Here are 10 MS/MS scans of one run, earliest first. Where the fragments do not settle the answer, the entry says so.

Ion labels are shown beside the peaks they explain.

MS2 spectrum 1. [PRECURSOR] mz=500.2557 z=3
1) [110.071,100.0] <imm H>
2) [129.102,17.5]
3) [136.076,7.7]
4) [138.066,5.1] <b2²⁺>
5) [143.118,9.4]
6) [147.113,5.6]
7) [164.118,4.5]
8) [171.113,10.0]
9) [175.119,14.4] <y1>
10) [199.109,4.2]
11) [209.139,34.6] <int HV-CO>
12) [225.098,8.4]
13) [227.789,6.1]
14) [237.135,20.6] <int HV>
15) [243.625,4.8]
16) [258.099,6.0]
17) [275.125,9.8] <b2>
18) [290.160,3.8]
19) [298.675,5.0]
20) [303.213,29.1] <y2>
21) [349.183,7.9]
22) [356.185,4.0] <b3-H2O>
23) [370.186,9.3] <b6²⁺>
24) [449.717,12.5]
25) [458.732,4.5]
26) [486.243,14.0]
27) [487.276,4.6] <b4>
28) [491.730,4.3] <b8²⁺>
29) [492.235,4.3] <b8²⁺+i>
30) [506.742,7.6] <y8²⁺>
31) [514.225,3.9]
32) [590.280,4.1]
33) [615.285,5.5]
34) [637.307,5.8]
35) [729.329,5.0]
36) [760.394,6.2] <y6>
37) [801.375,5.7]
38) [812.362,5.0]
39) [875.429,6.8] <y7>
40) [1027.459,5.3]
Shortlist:
  HHVLHDQ[Deamidated]NVDKR | tentative, 50%
  HHVLHDQN[Deamidated]VDKR | tentative, 50%
The doubt is over which residue is modified.

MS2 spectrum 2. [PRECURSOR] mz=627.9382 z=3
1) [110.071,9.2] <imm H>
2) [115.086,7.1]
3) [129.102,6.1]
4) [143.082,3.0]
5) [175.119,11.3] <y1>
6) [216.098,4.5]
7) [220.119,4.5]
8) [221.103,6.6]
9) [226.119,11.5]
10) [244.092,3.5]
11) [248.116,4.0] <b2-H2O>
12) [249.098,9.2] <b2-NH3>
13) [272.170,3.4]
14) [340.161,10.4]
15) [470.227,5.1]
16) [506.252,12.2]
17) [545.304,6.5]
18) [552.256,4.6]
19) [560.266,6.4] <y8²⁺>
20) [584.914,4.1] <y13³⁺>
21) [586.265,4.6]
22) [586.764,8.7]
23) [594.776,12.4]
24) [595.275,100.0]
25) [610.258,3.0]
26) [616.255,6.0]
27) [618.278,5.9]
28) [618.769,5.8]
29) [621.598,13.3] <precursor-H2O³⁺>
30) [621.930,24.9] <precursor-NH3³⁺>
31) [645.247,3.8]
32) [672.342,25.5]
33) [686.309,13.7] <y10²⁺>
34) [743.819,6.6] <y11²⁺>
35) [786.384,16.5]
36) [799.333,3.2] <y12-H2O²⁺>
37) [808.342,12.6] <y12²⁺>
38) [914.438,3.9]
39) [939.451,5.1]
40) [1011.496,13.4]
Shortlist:
  QHEDHDRLQEEC[Carbamidomethyl]ER picked at isotope +1 | good, 90%
Elemental formula: C73H113N27O30S

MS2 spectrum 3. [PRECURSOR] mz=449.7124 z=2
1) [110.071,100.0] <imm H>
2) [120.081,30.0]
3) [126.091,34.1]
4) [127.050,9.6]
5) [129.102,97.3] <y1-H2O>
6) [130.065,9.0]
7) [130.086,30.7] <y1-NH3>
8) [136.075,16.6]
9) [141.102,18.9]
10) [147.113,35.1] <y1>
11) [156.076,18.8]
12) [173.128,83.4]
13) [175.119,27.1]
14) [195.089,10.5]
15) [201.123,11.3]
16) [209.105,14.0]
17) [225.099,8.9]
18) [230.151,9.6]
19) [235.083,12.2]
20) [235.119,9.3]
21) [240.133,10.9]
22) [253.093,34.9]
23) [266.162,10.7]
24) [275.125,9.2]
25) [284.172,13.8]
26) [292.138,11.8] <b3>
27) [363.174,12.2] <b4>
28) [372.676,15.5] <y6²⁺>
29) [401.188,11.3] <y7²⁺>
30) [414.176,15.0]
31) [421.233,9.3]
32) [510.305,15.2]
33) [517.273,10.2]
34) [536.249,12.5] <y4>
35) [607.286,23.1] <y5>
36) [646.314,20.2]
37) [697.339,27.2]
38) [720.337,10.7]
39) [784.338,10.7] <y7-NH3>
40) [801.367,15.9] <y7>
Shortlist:
  PGHAC[Carbamidomethyl]TQK | firm, 99%
Elemental formula: C36H59N13O12S
Error: -2.7 ppm
Specificity: one end was not made by the enzyme

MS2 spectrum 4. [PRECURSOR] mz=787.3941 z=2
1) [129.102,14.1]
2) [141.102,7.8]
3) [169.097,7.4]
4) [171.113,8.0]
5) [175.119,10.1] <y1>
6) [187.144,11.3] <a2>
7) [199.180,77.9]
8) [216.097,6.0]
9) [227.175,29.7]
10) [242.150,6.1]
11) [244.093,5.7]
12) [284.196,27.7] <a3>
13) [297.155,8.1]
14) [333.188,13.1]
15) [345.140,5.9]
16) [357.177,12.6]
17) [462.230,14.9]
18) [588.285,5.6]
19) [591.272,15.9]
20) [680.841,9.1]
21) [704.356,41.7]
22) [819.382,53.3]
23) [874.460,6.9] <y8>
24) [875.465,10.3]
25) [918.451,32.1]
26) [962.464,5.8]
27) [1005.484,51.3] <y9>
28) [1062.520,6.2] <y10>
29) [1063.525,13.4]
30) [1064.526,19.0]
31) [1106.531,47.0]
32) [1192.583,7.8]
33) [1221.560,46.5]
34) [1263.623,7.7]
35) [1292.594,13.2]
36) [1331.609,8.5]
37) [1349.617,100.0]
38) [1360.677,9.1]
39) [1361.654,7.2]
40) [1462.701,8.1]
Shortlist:
  TLPAQ[Deamidated]GMGTAEVLER | speculative, 35%
  anything else | fair, 65%

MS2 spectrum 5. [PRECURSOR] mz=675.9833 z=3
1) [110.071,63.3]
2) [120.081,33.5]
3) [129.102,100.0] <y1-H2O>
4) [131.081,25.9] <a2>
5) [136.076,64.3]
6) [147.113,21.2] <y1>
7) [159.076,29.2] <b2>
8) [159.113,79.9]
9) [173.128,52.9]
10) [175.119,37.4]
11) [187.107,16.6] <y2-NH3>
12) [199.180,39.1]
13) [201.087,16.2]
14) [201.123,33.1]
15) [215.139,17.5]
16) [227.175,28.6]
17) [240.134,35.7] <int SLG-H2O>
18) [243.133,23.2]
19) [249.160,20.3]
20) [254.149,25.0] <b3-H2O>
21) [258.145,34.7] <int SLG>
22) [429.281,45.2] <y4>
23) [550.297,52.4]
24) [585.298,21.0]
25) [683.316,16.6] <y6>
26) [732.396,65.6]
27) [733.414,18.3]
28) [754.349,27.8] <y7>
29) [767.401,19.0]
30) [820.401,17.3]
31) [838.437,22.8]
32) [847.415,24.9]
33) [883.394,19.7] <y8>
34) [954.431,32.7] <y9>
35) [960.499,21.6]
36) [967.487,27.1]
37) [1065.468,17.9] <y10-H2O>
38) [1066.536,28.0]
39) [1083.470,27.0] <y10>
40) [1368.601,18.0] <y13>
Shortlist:
  ASLGSLEGEVEAEASS[Phospho]PKGK | fair, 75%
  ASLGSLEGEVEAEAS[Phospho]SPKGK | speculative, 10%
The doubt is over which residue is modified.

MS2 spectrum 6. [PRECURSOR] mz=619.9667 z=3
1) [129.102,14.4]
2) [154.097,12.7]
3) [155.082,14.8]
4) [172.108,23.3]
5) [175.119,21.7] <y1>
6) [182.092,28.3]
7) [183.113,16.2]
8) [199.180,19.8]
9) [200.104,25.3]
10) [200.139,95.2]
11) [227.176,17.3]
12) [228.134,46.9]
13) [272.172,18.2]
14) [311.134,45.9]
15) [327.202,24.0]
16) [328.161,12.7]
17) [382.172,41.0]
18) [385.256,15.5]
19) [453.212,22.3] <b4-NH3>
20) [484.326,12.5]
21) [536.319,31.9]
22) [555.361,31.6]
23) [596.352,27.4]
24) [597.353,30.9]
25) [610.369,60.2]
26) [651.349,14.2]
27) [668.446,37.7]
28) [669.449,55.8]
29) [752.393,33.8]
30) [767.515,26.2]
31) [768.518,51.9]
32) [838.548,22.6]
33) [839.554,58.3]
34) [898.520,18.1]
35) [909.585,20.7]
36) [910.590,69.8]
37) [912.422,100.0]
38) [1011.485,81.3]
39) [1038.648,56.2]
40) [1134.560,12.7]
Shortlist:
  QMPLQFDLC[Carbamidomethyl]NHIANR picked at isotope +1 | speculative, 35%
  anything else | fair, 65%

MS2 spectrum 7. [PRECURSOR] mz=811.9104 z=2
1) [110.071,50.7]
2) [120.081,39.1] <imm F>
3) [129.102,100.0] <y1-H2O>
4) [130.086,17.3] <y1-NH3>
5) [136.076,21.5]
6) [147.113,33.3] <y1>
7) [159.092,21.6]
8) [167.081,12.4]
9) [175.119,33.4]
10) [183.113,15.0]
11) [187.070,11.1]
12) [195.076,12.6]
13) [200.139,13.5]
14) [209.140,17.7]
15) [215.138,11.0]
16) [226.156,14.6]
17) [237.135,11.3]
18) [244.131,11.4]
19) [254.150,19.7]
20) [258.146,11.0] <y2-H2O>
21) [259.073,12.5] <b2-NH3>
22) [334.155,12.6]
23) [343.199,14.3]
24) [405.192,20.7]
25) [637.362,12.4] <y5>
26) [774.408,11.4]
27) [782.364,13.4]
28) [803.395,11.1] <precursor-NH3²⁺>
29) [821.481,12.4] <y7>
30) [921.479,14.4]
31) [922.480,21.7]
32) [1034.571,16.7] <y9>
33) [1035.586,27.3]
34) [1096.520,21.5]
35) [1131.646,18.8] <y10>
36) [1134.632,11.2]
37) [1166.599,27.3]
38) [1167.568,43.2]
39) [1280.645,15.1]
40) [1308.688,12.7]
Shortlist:
  QM[Oxidation]TDPNVALTFLEK | good, 85%
  anything else | speculative, 15%
Elemental formula: C71H115N17O24S
Error: +2.5 ppm

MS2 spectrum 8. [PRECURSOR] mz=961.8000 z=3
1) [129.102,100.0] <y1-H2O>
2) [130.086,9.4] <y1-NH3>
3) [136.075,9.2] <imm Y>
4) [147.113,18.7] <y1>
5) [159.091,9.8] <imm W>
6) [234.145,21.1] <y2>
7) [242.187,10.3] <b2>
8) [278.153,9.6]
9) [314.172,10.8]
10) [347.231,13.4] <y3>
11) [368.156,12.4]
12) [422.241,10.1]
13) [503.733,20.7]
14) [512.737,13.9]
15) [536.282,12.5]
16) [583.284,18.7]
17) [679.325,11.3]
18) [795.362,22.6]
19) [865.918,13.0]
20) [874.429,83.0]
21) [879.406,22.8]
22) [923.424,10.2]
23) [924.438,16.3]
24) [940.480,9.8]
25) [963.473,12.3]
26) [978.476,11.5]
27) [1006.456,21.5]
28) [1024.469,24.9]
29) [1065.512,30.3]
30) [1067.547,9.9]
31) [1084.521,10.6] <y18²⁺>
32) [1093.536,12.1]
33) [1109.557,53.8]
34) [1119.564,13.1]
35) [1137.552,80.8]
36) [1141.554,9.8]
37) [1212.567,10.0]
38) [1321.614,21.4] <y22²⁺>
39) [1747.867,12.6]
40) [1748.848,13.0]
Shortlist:
  LKDMDLSQYVIRGDDEEWN[Deamidated]EVLSK | speculative, 25%
  LKDMDLSQ[Deamidated]YVIRGDDEEWNEVLSK | speculative, 20%
  LKDMDLSQYVIRGDDEEWNEVLSK picked at isotope +1 | speculative, 10%
  anything else | tentative, 45%

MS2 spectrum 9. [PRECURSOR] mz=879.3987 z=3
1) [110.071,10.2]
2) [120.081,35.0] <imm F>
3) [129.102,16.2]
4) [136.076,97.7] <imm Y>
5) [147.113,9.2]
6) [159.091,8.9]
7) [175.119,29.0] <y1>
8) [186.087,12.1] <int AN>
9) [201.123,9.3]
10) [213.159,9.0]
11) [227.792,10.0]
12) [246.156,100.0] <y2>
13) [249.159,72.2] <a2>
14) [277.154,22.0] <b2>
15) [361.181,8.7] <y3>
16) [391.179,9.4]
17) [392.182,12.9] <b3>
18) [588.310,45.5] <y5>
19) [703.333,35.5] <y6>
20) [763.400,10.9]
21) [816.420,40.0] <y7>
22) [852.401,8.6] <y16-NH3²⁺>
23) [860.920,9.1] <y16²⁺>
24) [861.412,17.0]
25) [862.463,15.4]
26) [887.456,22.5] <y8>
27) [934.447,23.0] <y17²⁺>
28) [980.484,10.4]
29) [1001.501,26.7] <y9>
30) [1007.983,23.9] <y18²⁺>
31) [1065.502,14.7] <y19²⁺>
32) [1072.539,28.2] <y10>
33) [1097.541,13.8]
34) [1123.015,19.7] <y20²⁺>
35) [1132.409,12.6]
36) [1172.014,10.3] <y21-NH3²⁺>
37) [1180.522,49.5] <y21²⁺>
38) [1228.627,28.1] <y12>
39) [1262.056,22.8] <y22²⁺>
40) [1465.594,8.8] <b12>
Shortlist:
  IYDDDFFQNLDGVANALDNIDAR and a sodium ion in place of a proton (+21.982 Da), position not fixed by the fragments | good, 90%

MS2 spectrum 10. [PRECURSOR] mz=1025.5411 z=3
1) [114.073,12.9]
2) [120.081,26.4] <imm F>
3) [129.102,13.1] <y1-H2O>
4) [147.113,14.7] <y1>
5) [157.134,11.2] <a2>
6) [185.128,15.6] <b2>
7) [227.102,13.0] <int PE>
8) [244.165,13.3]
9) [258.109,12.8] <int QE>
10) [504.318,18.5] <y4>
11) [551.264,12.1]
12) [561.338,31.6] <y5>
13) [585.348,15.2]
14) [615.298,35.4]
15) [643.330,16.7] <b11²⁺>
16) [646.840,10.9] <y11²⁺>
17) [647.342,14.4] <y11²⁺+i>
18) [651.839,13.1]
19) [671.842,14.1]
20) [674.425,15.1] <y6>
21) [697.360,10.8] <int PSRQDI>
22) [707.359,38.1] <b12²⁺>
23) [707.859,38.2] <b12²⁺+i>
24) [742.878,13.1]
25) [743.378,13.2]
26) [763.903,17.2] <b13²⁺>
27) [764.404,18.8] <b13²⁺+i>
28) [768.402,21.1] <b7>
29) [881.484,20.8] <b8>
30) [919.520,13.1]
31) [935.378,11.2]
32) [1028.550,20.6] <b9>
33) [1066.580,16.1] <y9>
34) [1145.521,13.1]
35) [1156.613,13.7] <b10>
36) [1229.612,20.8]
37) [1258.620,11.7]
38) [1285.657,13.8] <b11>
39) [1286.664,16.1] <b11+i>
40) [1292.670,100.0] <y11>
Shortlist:
  LAPSRQDIFQEQLAAIPEFMNLGPLFK picked at isotope +1 | good, 90%
Elemental formula: C142H221N35O39S

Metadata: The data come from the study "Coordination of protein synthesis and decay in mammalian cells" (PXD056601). In terms of species, the sample is from Mus musculus. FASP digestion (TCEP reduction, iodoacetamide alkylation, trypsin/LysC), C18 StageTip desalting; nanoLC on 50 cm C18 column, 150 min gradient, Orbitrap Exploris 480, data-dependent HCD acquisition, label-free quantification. Proteins were proteolysed with trypsin. The fragmentation method was HCD, and the measurements were made on Orbitrap Exploris 480.